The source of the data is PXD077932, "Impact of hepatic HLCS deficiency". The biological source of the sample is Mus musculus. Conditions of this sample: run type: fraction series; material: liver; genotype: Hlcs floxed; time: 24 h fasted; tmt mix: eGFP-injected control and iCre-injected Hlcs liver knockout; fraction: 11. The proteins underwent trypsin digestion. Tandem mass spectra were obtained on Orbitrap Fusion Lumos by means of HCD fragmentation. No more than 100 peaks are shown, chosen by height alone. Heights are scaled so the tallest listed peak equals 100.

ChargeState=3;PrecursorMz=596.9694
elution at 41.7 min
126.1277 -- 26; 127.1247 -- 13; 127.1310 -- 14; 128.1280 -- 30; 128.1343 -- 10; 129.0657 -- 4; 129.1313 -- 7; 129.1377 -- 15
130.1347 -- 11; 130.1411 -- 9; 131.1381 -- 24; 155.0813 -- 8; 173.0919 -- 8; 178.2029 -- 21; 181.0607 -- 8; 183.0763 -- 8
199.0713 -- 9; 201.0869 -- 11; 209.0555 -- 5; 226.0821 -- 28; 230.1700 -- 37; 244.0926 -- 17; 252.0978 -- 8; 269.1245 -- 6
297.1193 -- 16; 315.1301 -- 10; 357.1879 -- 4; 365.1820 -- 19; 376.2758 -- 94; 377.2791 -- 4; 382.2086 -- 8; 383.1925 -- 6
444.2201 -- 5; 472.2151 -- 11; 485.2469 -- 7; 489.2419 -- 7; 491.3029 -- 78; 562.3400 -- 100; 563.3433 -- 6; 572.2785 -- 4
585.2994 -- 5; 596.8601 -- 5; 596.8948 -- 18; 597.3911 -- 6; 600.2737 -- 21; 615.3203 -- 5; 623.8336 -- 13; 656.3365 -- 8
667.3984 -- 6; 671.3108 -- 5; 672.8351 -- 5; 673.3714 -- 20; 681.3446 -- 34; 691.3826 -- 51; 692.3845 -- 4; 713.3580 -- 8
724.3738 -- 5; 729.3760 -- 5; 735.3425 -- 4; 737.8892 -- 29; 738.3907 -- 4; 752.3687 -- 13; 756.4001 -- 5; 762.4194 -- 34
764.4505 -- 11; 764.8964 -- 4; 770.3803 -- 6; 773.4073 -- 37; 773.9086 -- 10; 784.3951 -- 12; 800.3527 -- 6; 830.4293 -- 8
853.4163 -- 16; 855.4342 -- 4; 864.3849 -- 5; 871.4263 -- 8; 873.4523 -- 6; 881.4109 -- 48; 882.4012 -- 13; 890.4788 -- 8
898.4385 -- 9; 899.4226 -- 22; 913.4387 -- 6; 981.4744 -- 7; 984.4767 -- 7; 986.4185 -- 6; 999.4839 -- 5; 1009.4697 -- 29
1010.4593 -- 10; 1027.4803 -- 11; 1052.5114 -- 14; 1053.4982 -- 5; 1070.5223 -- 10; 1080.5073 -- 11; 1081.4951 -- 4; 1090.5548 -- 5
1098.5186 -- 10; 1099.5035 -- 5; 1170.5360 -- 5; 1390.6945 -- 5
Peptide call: ENAIDRAEQAEADK(+229.16)
Confidence in the match: tentative
Other contenders: ENALDRAEQAEADK(+229.16) (tentative)
Annotated peaks (first sequence):
126.1277 → tag reporter
127.1247 → tag reporter
127.1310 → tag reporter
128.1280 → tag reporter
128.1343 → tag reporter
129.1313 → tag reporter
129.1377 → tag reporter
130.1347 → tag reporter
130.1411 → tag reporter
131.1381 → tag reporter
173.0919 → internal AE-CO
183.0763 → internal AE-H2O
201.0869 → internal AE
226.0821 → b(2)-H2O
230.1700 → intact tag
244.0926 → b(2)
297.1193 → b(3)-H2O
315.1301 → b(3)
357.1879 → internal RAE
376.2758 → y(1)
377.2791 → y(1) 13C
472.2151 → internal DRAE
485.2469 → internal RAEQ
491.3029 → y(2)
562.3400 → y(3)
563.3433 → y(3) 13C
615.3203 → y(9)-NH3++
623.8336 → y(9)++
672.8351 → y(10)-NH3++
673.3714 → y(4)-H2O
681.3446 → y(10)++
691.3826 → y(4)
692.3845 → y(4) 13C
729.3760 → y(11)-NH3++
737.8892 → y(11)++
738.3907 → y(11)++ 13C
752.3687 → b(7)-H2O
762.4194 → y(5)
764.8964 → y(12)-NH3++
770.3803 → b(7)
773.4073 → y(12)++
773.9086 → y(12)++ 13C
830.4293 → y(13)++
871.4263 → a(8)
873.4523 → y(6)-NH3
881.4109 → b(8)-H2O
882.4012 → b(8)-NH3
890.4788 → y(6)
899.4226 → b(8)
999.4839 → a(9)
1009.4697 → b(9)-H2O
1010.4593 → b(9)-NH3
1027.4803 → b(9)
1070.5223 → a(10)
1080.5073 → b(10)-H2O
1081.4951 → b(10)-NH3
1090.5548 → y(8)
1098.5186 → b(10)